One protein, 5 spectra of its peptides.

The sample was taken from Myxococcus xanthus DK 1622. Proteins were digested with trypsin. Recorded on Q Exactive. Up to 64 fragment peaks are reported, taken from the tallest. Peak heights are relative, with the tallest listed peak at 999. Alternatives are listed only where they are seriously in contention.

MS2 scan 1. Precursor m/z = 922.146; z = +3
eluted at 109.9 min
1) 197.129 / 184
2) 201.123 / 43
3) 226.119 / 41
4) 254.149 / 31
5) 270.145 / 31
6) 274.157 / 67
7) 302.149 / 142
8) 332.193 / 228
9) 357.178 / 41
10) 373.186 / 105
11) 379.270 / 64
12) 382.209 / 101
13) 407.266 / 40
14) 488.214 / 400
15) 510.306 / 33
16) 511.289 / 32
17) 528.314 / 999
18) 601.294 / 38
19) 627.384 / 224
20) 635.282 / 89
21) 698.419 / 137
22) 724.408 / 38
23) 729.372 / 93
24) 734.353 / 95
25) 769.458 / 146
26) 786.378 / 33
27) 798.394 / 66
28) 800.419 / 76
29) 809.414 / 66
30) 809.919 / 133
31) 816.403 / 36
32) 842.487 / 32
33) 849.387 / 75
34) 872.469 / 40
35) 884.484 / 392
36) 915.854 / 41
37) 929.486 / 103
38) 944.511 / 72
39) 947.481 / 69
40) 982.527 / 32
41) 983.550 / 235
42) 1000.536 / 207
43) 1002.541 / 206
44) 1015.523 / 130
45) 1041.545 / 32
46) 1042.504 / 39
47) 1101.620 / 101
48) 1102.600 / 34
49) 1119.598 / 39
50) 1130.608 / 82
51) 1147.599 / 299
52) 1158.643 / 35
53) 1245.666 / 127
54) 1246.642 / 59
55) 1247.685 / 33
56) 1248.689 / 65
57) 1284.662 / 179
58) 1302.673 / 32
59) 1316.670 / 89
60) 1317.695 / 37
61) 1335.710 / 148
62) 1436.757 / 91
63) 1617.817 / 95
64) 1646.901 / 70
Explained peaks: 332.193 = y3 +GQK, 528.314 = y5 +PV, 627.384 = y6 +V, 698.419 = y7 +A, 769.458 = y8 +A, 884.484 = y9 +D, 983.550 = y10 +V, 1130.608 = y11 +F, 1245.666 = y12 +D, 1316.670 = y13 +A, 1617.817 = y16 +PGF, 809.414 = y16(2+), 201.123 = b2 +SL, 729.372 = b7, 816.403 = b8 +S, 929.486 = b9 +L, 1000.536 = b10 +A, 1147.599 = b11 +F, 511.289 = y5-NH3, 800.419 = y16-H2O(2+), 798.394 = b8-H2O, 982.527 = b10-H2O, 1284.662 = b13-NH3, 1119.598 = a11, 197.129 = int. VP, 254.149 = int. PVG, 302.149 = int. FPG, 357.178 = int. VDAA, 373.186 = int. AFPG, 382.209 = int. PVGQ, 488.214 = int. PGFAD, 635.282 = int. PGFADF
Proposed peptide: SLKGDEVSLAFPGFADFVDAAVPVGQK (confident)

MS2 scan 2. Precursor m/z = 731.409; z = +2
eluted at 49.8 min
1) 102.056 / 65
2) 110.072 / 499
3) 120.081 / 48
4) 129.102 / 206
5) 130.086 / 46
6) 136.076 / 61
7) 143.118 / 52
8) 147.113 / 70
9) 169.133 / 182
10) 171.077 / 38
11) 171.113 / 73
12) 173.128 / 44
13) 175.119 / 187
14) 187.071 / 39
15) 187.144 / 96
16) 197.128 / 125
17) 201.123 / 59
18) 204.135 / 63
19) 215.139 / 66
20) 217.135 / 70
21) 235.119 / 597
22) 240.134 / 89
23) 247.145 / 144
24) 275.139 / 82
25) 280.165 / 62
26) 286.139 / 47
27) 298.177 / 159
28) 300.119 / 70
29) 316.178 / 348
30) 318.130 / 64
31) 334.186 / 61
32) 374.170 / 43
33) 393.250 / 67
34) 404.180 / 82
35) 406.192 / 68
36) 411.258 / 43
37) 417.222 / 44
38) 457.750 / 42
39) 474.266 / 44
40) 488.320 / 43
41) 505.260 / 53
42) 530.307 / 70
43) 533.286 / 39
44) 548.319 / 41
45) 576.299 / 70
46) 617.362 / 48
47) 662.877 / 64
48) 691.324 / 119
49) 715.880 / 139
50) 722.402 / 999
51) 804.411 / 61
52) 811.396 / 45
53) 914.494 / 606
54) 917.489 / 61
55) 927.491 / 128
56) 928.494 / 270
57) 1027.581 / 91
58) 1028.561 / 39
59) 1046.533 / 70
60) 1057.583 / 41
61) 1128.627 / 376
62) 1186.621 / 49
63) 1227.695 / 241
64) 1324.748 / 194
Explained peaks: 175.119 = y1 +R, 488.320 = y4 +LTV, 617.362 = y5 +E, 914.494 = y8 +PAE, 457.750 = y8(2+), 1027.581 = y9 +L, 1128.627 = y10 +T, 1227.695 = y11 +V, 1324.748 = y12 +P, 662.877 = y12(2+), 235.119 = b2 +HP, 334.186 = b3 +V, 548.319 = b5 +TL, 316.178 = b3-H2O, 417.222 = b4-H2O, 530.307 = b5-H2O, 722.402 = p-H2O(2+), 169.133 = int. PV-CO, 173.128 = int. VT-CO, 187.144 = int. TL-CO, 197.128 = int. PV, 201.123 = int. VT, 215.139 = int. TL, 280.165 = int. PVT-H2O, 298.177 = int. PVT, 411.258 = int. PVTL, 102.056 = imm(E), 110.072 = imm(H)
Proposed peptide: HPVTLPAEELTVR (confident)

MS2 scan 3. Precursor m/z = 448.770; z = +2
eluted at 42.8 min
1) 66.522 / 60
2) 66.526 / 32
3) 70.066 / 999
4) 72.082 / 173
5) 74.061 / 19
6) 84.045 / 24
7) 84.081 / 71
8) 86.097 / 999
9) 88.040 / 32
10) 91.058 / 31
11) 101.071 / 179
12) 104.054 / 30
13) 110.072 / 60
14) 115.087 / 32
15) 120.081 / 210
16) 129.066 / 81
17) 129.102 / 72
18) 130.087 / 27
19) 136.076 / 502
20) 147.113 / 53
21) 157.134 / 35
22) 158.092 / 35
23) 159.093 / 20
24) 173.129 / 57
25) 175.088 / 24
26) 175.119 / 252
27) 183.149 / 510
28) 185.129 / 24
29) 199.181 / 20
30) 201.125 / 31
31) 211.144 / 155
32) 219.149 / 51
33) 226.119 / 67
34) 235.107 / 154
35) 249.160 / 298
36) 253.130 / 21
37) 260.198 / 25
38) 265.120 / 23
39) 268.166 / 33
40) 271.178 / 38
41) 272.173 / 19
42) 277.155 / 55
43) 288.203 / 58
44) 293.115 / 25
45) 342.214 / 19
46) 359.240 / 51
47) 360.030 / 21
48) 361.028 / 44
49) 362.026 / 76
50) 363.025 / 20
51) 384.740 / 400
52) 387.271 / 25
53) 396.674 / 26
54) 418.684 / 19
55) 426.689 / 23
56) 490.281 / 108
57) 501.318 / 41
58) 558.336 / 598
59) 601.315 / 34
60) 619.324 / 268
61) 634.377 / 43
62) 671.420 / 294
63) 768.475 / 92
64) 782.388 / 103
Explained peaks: 175.119 = y1 +R, 288.203 = y2 +L, 387.271 = y3 +V, 501.318 = y4 +N, 558.336 = y5 +G, 671.420 = y6 +L, 768.475 = y7 +P, 384.740 = y7(2+), 129.066 = b2 +GA, 226.119 = b3 +P, 158.092 = y1-NH3, 271.178 = y2-NH3, 101.071 = a2, 183.149 = int. PL-CO, 211.144 = int. PL, 268.166 = int. PLG, 70.066 = imm(P), 72.082 = imm(V), 86.097 = imm(L/I)
Proposed peptide: GAPLGNVLR (confident)

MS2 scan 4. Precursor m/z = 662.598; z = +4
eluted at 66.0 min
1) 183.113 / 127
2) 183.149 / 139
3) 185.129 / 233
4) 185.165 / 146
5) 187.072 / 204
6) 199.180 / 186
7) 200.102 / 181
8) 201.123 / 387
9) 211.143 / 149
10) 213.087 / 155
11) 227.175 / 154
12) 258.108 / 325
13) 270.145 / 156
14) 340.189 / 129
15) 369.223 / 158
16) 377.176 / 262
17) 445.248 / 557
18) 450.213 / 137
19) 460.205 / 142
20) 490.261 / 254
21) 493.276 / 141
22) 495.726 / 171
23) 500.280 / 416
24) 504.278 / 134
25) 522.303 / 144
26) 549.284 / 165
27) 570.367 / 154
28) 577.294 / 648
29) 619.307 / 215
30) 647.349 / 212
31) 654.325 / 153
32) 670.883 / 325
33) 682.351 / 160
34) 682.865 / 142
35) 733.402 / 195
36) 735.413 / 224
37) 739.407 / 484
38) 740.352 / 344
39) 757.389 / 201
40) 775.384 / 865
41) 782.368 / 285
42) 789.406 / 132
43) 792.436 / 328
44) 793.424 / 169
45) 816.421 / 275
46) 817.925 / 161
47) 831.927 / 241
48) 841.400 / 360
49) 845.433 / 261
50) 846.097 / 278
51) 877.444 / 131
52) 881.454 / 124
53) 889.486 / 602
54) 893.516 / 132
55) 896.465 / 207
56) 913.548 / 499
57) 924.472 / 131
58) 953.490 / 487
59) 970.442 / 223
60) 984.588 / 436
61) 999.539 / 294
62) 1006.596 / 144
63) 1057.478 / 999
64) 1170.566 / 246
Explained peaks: 377.176 = y3 +SDR, 490.261 = y4 +L, 577.294 = y5 +S, 740.352 = y6 +Y, 841.400 = y7 +T, 970.442 = y8 +E, 1057.478 = y9 +S, 1170.566 = y10 +L, 654.325 = y11(2+) +H, 924.472 = y16(2+), 816.421 = y21(3+), 845.433 = y22(3+) +S, 201.123 = b2 +LS, 670.883 = b12(2+), 739.407 = b13(2+) +H, 493.276 = b13(3+), 183.113 = b2-H2O, 270.145 = b3-H2O
Proposed peptide: LSSLKDRDALLQHLSETYSLSDR (confident)
Apparently also in the isolation window: ANALGYALVGSMR, 2+, precursor 661.85. Ions: 450.213 = y4, 549.284 = y5, 733.402 = y7, 896.465 = y8, 953.490 = y9

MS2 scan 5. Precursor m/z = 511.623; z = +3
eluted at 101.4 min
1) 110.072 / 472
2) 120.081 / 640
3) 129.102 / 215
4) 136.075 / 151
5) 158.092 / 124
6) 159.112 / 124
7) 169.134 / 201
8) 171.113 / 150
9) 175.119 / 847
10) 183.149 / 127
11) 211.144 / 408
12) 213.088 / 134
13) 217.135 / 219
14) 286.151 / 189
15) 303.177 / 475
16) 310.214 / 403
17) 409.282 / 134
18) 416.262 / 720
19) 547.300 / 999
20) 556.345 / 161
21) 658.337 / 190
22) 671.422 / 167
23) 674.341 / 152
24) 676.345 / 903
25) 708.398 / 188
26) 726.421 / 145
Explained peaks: 175.119 = y1 +R, 303.177 = y2 +Q, 416.262 = y3 +L, 547.300 = y4 +M, 676.345 = y5 +E, 556.345 = b5, 158.092 = y1-NH3, 286.151 = y2-NH3, 658.337 = y5-H2O, 726.421 = b7-H2O, 217.135 = a2, 183.149 = int. PL-CO, 211.144 = int. PL, 310.214 = int. PLV, 409.282 = int. PLVV, 120.081 = imm(F)
Proposed peptide: FPLVVTSLEMLQR (confident)

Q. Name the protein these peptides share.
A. RNA polymerase-associated protein RapA (MXAN_0737, Q1DEC0).

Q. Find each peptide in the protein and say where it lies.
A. FPLVVTSLEMLQR (259-271), LSSLKDRDALLQHLSETYSLSDR (389-411), HPVTLPAEELTVR (431-443), GAPLGNVLR (457-465), SLKGDEVSLAFPGFADFVDAAVPVGQK (919-945).

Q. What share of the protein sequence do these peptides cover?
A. Of the 1022 residues in the protein, the peptides cover 85, or 8%.